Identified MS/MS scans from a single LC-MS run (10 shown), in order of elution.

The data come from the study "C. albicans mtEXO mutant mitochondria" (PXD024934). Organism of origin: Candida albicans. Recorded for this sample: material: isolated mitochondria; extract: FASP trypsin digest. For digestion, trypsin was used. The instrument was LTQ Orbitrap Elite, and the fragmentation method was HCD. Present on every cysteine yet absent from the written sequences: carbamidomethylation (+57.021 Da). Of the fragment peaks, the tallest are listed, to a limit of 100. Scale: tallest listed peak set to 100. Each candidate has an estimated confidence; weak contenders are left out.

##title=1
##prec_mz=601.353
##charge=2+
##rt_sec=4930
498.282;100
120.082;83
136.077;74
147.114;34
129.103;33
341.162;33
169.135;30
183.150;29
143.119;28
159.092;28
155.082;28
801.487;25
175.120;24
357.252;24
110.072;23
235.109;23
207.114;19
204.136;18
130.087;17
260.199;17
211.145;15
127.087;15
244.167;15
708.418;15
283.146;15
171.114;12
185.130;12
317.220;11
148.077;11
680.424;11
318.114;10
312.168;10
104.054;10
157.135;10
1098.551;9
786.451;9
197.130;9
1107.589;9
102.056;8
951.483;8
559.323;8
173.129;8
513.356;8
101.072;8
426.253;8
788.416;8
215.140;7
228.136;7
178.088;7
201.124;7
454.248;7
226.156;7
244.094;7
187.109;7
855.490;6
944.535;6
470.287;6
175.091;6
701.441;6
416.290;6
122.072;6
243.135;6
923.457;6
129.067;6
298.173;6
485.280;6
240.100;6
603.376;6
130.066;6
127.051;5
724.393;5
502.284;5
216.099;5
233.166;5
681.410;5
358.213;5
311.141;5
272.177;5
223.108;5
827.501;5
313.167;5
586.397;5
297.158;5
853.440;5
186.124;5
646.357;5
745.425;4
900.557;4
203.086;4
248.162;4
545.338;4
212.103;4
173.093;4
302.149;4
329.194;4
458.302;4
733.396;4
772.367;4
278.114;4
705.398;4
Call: FGPVSQGLVIGK (very high, 99%)
Calculated monoisotopic mass: 1200.6867 Da; Matched intensity: 21%; Bond coverage: 7 of 11; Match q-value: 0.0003; From protein: Mitochondrial inner membrane protease subunit (IMP2, A0A1D8PN24)
Ions assigned:
147.11  y1 +K
204.14  y2 +G
317.22  y3 +I
416.29  y4 +V
586.40  y6 +GL
801.49  y8 +SQ
900.56  y9 +V
302.15  b3 +FGP
129.10  y1-H2O
130.09  y1-NH3
186.12  y2-H2O
187.11  y2-NH3
101.07  Imm-Q
120.08  Imm-F

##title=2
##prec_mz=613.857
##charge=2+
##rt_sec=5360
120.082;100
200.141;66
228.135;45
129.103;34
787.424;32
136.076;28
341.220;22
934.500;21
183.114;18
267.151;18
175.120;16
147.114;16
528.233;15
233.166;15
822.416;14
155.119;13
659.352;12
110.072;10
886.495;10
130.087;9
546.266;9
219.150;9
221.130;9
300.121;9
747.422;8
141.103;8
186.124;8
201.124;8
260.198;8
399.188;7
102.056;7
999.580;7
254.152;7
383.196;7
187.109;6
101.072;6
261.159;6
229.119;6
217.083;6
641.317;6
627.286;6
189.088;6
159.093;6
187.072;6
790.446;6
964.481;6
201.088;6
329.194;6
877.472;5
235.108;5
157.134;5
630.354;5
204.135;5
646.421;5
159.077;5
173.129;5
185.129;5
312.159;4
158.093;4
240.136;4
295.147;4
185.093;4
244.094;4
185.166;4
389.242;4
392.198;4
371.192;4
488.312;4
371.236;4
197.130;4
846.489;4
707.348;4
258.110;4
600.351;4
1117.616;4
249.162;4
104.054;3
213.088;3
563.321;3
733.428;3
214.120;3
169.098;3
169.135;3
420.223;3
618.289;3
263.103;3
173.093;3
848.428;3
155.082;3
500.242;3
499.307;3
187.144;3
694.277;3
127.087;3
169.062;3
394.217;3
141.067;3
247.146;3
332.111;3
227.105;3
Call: NILVPSDVEIK (very high, 99%)
Calculated monoisotopic mass: 1225.6918 Da; Matched intensity: 34%; Bond coverage: 7 of 10; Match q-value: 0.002; From protein: Actin-related protein 2 (ARP2, A0A1D8PTX1)
Ions assigned:
147.11  y1 +K
260.20  y2 +I
389.24  y3 +E
488.31  y4 +V
787.42  y7 +PSD
394.22  y7++
886.50  y8 +V
999.58  y9 +L
228.14  b2 +NI
341.22  b3 +L
129.10  y1-H2O
130.09  y1-NH3
200.14  a2
300.12  internal PSD
399.19  internal VPSD
528.23  internal PSDVE
641.32  internal PSDVEI
102.06  Imm-E
Looks chimeric with: FFGSGGLSSTIR [z=2] - y1 175.12, b2 295.15, y5 563.32, y7 733.43, y8 790.45, y10 934.50

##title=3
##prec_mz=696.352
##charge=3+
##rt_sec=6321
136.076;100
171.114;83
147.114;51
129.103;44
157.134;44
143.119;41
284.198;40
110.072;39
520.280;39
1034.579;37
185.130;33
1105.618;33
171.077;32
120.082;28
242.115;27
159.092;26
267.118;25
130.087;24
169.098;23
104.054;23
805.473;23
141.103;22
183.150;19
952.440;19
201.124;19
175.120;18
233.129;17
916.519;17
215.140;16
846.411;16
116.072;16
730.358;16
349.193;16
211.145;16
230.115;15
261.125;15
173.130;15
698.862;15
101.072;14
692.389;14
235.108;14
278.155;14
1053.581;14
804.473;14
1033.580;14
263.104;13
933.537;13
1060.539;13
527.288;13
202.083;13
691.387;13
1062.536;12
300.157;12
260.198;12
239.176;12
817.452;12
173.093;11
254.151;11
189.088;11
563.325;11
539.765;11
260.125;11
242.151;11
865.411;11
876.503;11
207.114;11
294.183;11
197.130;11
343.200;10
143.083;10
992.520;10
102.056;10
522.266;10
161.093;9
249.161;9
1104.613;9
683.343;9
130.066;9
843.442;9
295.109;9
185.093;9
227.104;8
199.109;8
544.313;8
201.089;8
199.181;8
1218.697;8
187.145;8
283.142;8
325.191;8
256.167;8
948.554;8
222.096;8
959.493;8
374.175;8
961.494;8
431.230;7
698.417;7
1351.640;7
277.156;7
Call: STAISLYASMTDEDVKDIK (high, 90%)
Calculated monoisotopic mass: 2086.0140 Da; Matched intensity: 22%; Bond coverage: 7 of 18; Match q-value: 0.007; From protein: Elongation factor 2 (EFT2, Q5A0M4)
Ions assigned:
147.11  y1 +K
260.20  y2 +I
961.49  y8
1062.54  y9 +T
1351.64  y12 +ASM
189.09  b2 +ST
260.13  b3 +A
129.10  y1-H2O
130.09  y1-NH3
171.08  b2-H2O
242.12  b3-H2O
161.09  a2
102.06  Imm-E
104.05  Imm-M
136.08  Imm-Y

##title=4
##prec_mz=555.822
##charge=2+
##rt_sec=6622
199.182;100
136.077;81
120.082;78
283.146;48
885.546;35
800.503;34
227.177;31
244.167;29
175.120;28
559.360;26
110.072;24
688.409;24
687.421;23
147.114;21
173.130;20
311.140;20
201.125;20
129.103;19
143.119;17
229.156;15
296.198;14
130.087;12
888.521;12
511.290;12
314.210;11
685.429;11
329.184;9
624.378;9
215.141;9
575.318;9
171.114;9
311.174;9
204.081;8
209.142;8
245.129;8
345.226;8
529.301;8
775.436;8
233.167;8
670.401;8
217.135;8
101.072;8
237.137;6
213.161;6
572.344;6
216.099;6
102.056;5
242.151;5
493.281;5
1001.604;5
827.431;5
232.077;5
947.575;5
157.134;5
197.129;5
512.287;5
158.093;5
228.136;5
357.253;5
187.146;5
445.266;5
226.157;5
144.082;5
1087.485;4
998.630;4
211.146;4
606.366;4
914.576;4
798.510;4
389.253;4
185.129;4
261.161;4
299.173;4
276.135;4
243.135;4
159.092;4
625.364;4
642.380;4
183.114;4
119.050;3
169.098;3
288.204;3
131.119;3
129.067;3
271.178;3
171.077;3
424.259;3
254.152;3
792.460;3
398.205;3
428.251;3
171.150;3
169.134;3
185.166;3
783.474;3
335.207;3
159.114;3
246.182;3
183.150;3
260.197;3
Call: YFLQGITLR (very high, 99%)
Calculated monoisotopic mass: 1109.6233 Da; Matched intensity: 33%; Bond coverage: 7 of 8; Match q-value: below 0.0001; From protein: Inclusion body clearance protein IML2 (IML2, Q59ZW2)
Ions assigned:
175.12  y1 +R
288.20  y2 +L
389.25  y3 +T
559.36  y5 +GI
687.42  y6 +Q
800.50  y7 +L
947.58  y8 +F
311.14  b2 +YF
158.09  y1-NH3
271.18  y2-NH3
335.21  y6-H2O++
783.47  y7-NH3
283.15  a2
299.17  internal LQG
101.07  Imm-Q
120.08  Imm-F
136.08  Imm-Y
Looks chimeric with: IISLLNTLPK [z=2] - y1 147.11, b2 227.18, y2 244.17, b3 314.21, y3 357.25, y5 572.34, y6 685.43, y7 798.51, y8 885.55, y9 998.63

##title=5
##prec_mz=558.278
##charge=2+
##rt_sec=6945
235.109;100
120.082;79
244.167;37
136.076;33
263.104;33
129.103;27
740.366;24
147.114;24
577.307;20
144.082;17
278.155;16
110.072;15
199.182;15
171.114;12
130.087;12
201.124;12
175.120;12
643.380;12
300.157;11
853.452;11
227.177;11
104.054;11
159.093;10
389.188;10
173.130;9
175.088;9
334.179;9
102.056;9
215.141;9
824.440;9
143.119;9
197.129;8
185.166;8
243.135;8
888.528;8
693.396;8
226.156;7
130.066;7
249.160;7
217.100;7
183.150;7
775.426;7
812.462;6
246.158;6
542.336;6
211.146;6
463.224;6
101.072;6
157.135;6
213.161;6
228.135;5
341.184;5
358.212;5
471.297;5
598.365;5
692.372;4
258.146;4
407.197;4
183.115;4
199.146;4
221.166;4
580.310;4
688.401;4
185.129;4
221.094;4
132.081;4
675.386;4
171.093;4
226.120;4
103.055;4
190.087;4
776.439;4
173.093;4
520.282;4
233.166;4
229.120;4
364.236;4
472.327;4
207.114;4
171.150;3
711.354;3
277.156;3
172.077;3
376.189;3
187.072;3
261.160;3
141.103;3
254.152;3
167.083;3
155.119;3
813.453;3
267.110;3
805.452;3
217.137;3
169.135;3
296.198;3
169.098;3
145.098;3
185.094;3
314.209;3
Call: DFLYGLEMK (very high, 99%)
Calculated monoisotopic mass: 1114.5369 Da; Matched intensity: 54%; Bond coverage: 7 of 8; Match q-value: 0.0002; From protein: Signal recognition particle subunit SRP68 (CAALFM_C306970WA, Q5ADN7)
Ions assigned:
147.11  y1 +K
278.16  y2 +M
407.20  y3 +E
520.28  y4 +L
577.31  y5 +G
740.37  y6 +Y
853.45  y7 +L
263.10  b2 +DF
376.19  b3 +L
129.10  y1-H2O
130.09  y1-NH3
389.19  y3-H2O
235.11  a2
143.12  internal GL-CO
171.11  internal GL
215.14  internal LE-CO
221.09  internal YG
233.17  internal FL-CO
243.14  internal LE
249.16  internal LY-CO
261.16  internal FL
277.16  internal LY
300.16  internal GLE
334.18  internal LYG
463.22  internal YGLE
102.06  Imm-E
104.05  Imm-M
120.08  Imm-F
136.08  Imm-Y

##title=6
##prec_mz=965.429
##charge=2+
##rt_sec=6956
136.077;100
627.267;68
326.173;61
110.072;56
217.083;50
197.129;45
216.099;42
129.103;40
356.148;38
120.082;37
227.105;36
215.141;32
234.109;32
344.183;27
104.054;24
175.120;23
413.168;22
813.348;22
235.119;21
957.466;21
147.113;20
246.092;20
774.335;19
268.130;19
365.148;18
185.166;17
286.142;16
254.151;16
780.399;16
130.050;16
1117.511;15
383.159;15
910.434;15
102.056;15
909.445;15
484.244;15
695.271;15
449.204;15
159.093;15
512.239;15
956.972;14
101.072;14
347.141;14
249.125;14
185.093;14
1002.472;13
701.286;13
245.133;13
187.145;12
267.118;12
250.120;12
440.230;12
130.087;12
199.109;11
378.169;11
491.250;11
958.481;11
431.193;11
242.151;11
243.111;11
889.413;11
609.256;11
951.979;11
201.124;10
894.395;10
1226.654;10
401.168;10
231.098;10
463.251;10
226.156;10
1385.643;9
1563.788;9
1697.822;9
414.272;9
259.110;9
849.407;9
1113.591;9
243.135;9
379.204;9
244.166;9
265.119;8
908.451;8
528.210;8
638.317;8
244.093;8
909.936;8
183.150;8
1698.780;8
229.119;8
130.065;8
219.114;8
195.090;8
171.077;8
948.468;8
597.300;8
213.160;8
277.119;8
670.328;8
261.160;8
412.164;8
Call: ITEFPEEGVDPSTYMNT (very high, 99%)
Calculated monoisotopic mass: 1928.8350 Da; Matched intensity: 46%; Bond coverage: 8 of 16; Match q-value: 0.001; From protein: ATP-dependent RNA helicase SUB2 (SUB2, A0A1D8PKZ3)
Ions assigned:
234.11  y2 +NT
365.15  y3 +M
528.21  y4 +Y
813.35  y7 +PST
215.14  b2 +IT
344.18  b3 +E
491.25  b4 +F
1002.47  b9
1117.51  b10 +D
102.06  y1-H2O
216.10  y2-H2O
217.08  y2-NH3
347.14  y3-H2O
197.13  b2-H2O
326.17  b3-H2O
187.15  a2
268.13  internal EGV-H2O
286.14  internal EGV
356.15  internal PEE
378.17  internal TEF
401.17  internal EGVD
413.17  internal PEEG
449.20  internal PSTY
512.24  internal PEEGV
627.27  internal PEEGVD
104.05  Imm-M
120.08  Imm-F
136.08  Imm-Y

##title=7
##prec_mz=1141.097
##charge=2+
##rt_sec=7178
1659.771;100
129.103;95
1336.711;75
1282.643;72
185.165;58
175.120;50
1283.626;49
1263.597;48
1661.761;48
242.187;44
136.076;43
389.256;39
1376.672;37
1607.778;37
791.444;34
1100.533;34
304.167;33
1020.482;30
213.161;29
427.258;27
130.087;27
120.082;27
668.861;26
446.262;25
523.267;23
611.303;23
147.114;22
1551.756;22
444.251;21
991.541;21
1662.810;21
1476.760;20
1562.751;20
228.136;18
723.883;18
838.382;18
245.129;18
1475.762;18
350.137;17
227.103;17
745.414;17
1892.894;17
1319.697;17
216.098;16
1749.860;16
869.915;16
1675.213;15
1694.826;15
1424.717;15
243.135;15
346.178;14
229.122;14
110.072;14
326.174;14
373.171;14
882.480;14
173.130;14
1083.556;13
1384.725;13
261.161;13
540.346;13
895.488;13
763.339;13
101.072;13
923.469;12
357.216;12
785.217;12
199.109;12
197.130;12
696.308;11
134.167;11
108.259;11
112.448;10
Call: LKFPTSPEVPNYYGEILADK (high, 90%)
Calculated monoisotopic mass: 2280.1678 Da; Matched intensity: 32%; Bond coverage: 8 of 19; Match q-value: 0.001; From protein: Protein channel (TOM70, Q59LZ5)
Ions assigned:
147.11  y1 +K
446.26  y4 +LAD
745.41  y7 +GEI
1282.64  y11
1607.78  y14 +PEV
1694.83  y15 +S
1892.89  y17 +PT
242.19  b2 +LK
389.26  b3 +F
129.10  y1-H2O
130.09  y1-NH3
882.48  b8-H2O
326.17  internal PEV
346.18  internal FPT
350.14  internal YGE
427.26  internal EILA
611.30  internal PTSPEV
120.08  Imm-F
136.08  Imm-Y

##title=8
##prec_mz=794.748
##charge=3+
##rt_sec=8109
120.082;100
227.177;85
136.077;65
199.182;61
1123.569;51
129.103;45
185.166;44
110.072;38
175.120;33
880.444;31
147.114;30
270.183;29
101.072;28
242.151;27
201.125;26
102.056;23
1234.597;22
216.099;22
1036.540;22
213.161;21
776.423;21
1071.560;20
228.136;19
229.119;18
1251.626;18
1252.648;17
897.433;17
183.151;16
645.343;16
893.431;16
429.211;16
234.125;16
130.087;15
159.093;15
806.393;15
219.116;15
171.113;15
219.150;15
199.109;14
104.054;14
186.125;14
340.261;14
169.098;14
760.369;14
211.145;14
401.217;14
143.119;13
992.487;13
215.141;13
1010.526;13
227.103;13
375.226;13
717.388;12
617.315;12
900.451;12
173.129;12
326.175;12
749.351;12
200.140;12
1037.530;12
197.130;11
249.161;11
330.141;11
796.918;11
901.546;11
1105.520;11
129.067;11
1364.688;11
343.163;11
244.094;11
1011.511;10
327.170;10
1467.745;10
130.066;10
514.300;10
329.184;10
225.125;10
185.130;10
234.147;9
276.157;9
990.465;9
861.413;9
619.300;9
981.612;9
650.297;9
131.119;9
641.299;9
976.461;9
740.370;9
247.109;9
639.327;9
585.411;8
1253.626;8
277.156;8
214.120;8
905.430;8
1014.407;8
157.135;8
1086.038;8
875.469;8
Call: LVGLYDNLNQEIIHDMPLER (high, 90%)
Calculated monoisotopic mass: 2381.2049 Da; Matched intensity: 22%; Bond coverage: 9 of 19; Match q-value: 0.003; From protein: Sorting nexin MVP1 (MVP1, Q3MPQ4)
Ions assigned:
175.12  y1 +R
514.30  y4 +PLE
645.34  y5 +M
760.37  y6 +D
897.43  y7 +H
1010.53  y8 +I
1252.65  y10 +EI
213.16  b2 +LV
270.18  b3 +G
185.17  a2
101.07  Imm-Q
102.06  Imm-E
104.05  Imm-M
110.07  Imm-H
136.08  Imm-Y

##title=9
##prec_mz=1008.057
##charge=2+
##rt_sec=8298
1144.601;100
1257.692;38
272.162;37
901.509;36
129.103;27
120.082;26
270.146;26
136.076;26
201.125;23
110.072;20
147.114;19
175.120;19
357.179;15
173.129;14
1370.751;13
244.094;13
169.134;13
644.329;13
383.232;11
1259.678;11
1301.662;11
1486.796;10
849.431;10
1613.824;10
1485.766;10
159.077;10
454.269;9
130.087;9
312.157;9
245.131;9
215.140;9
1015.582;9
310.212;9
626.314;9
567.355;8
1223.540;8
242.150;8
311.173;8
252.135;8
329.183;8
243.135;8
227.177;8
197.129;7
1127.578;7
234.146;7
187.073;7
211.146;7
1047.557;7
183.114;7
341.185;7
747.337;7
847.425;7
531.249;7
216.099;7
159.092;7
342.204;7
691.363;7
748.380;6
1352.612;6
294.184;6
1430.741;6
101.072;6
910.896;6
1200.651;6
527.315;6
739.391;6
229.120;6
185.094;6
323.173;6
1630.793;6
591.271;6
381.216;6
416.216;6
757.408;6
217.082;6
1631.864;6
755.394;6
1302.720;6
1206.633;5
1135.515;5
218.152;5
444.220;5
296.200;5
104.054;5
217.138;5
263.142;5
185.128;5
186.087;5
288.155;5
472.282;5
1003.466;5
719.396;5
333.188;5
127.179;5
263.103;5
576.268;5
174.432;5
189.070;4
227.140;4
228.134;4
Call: SALLSLETDALPINTITDK (high, 90%)
Calculated monoisotopic mass: 2014.0834 Da; Matched intensity: 18%; Bond coverage: 8 of 18; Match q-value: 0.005; From protein: rDNA-binding RNA polymerase I transcriptional factor (RRN3, Q59L42)
Ions assigned:
147.11  y1 +K
691.36  y6
901.51  y8 +PI
1200.65  y11 +DAL
1430.74  y13 +ET
159.08  b2 +SA
272.16  b3 +L
472.28  b5 +LS
129.10  y1-H2O
130.09  y1-NH3
1613.82  y15-NH3
454.27  b5-H2O
567.36  b6-H2O
Looks chimeric with: ISSIQDILPSLELSNQTR [z=2] - y1 175.12, b2 201.13, b3 288.16, b6 644.33, b7 757.41, y7 847.43, y10 1144.60, y11 1257.69

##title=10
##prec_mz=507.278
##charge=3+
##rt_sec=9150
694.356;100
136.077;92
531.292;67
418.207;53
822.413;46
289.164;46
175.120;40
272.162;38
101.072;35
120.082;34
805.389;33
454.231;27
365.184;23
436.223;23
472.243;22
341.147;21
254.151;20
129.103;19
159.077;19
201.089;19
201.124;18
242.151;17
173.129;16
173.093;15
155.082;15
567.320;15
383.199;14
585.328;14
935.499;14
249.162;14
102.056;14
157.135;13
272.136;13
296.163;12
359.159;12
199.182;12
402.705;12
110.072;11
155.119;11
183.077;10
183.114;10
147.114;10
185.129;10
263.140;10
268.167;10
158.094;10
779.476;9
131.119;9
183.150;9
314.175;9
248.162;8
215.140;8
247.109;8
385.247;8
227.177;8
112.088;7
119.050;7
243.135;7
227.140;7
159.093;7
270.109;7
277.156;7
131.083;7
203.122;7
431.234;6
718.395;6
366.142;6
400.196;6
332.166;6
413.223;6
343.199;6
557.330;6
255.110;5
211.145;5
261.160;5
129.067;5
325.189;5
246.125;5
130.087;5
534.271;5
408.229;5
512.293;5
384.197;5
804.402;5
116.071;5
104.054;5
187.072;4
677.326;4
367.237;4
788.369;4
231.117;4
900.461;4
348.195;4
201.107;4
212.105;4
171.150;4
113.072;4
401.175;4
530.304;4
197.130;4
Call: EAISALLQYLENR (very high, 99%)
Calculated monoisotopic mass: 1518.8042 Da; Matched intensity: 70%; Bond coverage: 10 of 12; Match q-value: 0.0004; From protein: Vacuolar protein 8 (VAC8, Q59MN0)
Ions assigned:
175.12  y1 +R
289.16  y2 +N
418.21  y3 +E
531.29  y4 +L
694.36  y5 +Y
822.41  y6 +Q
935.50  y7 +L
201.09  b2 +EA
314.18  b3 +I
472.24  b5 +SA
585.33  b6 +L
158.09  y1-NH3
272.14  y2-NH3
400.20  y3-H2O
677.33  y5-NH3
804.40  y6-H2O
805.39  y6-NH3
402.71  y6-H2O++
183.08  b2-H2O
296.16  b3-H2O
383.20  b4-H2O
454.23  b5-H2O
567.32  b6-H2O
102.06  a1
173.09  a2
557.33  a6
131.08  internal SA-CO
157.14  internal AI-CO
159.08  internal SA
173.13  internal IS-CO
183.11  internal IS-H2O
185.13  internal AI
199.18  internal LL-CO
201.12  internal IS
215.14  internal LE-CO
227.18  internal LL
242.15  internal LQ
243.14  internal LE
249.16  internal YL-CO
254.15  internal AIS-H2O
272.16  internal AIS
277.16  internal YL
343.20  internal AISA
385.25  internal ISAL
101.07  Imm-Q
112.09  Imm-R-NH3
136.08  Imm-Y